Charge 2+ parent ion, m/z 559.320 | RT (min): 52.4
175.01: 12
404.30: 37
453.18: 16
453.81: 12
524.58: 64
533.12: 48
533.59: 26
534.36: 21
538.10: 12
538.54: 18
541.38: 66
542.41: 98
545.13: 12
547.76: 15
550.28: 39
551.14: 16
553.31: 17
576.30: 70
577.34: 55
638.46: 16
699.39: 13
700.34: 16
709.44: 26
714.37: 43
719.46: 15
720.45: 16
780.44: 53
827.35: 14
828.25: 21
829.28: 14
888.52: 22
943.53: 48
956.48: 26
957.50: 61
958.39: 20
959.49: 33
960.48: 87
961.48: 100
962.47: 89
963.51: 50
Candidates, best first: {"(+304.21)-VYAAAYR": "99%"}
Modifications: a TMTpro tag on the N-terminus
Molecular formula: C46[13C]7H81N11[15N]2O13
Theoretical neutral mass: 1116.6252 Da
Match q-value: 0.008
Protein match: DUF2252 domain-containing protein (KY5_2043, A0A291Q5P5)
Position in protein: 144-150
Organism: Streptomyces formicae
Measured neutral mass: 1116.625 Da
Residues whose order the peaks leave open: Y2-A3
Identified fragments: 175.01 y1; 404.30 b1; 550.28 precursor-18^2; 638.46 b3; 709.44 b4; 714.37 y6; 780.44 b5; 943.53 b6

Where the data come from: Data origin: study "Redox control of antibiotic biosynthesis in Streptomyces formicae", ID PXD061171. The specimen is from Streptomyces formicae. Experimental condition: material: whole-cell biomass; medium: SFM agar; time: 5 days growth. enzyme=trypsin. Note that the data were acquired on Orbitrap Eclipse with CID fragmentation. Fragments were measured at unit resolution, so match them within 0.5 m/z.